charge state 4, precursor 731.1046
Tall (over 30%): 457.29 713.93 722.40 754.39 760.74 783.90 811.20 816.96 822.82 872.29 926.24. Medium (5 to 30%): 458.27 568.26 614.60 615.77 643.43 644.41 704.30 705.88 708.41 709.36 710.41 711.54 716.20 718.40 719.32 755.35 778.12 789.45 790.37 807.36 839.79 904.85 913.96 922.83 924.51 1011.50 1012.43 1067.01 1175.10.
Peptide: HLQDVTLKEGQTC[+57.0215]TMTC[+57.0215]QFSVPNVK (prob. 90%)
Modified residues: carbamidomethylation on C13 and carbamidomethylation on C17
Elemental formula: C123H201N35O41S3
Precursor error: +0.4 ppm
Bonds covered: 5 of 24
From protein: Titin (Ttn, A2ASS6)
Neutral mass: 2920.389 Da
Residues the ladder does not order: H1-L7, K8-M15, T16-Q18, S20-V21, P22-K25
Fragment assignments: b19+++ 760.74, y4 457.29, b15++ 872.29, y6 643.43, y7 790.37, b7 807.36, b16++ or y24-H2O+++ 922.83, y4 13C 458.27, b18+++ 711.54, y6 13C 644.41, b7-H2O or b20+++ 789.45

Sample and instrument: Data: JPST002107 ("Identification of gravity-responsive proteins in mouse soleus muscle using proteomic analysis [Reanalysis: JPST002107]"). Sampled organism(s): Mus musculus. Sample details: strain: C57BL/6J; material: soleus muscle; treatment: hypergravity. Digestion enzyme: trypsin. MS used: LTQ Orbitrap Elite. Fragment m/z values are accurate only to about 0.5.